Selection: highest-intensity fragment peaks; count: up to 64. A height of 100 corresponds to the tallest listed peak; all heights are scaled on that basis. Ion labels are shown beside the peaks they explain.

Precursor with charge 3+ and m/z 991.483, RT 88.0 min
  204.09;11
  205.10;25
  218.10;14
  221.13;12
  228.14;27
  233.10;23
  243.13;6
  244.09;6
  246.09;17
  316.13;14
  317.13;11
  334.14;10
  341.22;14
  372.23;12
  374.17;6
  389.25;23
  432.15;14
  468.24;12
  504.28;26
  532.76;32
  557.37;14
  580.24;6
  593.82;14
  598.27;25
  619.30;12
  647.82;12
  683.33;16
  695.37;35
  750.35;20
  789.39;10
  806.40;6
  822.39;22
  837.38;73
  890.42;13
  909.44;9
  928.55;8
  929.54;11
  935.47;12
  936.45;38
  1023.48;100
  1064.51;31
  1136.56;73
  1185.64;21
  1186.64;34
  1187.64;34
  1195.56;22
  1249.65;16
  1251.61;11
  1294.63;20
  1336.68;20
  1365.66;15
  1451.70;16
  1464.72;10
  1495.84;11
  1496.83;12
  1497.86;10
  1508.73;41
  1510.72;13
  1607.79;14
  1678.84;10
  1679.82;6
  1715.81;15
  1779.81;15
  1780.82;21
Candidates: unassigned
Observed mass: 2971.427 Da

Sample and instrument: The sample comes from Dreissena polymorpha. Enzyme: trypsin. Spectra from Q Exactive HF.